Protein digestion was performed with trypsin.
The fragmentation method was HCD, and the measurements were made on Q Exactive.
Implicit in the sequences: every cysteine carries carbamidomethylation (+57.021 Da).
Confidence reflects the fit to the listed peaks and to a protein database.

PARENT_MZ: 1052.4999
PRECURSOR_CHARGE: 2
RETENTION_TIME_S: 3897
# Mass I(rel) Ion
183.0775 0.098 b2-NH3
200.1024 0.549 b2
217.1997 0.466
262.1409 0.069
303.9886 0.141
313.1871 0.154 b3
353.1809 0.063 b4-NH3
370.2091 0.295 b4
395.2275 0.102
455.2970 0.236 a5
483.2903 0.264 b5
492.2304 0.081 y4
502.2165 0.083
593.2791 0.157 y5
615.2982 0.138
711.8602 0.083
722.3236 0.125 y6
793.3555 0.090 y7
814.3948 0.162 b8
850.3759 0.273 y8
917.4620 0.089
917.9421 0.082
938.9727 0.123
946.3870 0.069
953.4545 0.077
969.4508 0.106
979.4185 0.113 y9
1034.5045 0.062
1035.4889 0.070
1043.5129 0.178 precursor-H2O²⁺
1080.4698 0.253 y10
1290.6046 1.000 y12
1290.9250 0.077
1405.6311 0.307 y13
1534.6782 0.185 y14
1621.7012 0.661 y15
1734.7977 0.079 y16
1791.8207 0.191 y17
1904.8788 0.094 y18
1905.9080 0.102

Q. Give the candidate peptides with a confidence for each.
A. AQLGISEDPLTEGAETSEEK 0.99